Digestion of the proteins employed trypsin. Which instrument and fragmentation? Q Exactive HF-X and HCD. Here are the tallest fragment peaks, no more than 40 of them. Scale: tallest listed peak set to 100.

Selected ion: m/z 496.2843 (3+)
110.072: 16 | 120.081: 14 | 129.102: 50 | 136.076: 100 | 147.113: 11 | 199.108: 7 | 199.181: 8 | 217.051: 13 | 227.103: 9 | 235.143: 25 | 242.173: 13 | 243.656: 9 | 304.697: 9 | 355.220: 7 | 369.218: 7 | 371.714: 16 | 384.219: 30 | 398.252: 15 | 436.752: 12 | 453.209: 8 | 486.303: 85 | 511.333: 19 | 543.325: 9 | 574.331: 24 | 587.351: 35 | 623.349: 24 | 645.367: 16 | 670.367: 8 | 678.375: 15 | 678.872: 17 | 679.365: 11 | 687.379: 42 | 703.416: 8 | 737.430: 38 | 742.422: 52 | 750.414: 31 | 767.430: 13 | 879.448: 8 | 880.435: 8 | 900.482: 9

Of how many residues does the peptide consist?
A total of 12 residues.

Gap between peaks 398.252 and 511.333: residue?
The gap is 113.081, which matches leucine or isoleucine (L/I), residue mass 113.084.

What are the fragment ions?
486.303,y_4
243.656,y_4(2+)
587.351,y_5
750.414,y_6
879.448,y_7
623.349,y_10(2+)
687.379,y_11(2+)
398.252,b_3
511.333,b_4
304.697,b_5(2+)
737.430,b_6
369.218,b_6(2+)
678.375,b_11(2+)
235.143,y_4-NH3(2+)
678.872,y_11-NH3(2+)
199.108,int(TP)
227.103,int(PE)
136.076,immonium Y

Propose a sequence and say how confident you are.
LQRLPEYTPRTL [firm]

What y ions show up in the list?
y4, y5, y6, y7, y10 and y11.

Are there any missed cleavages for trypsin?
Yes: after R3 and R10 (2 in all).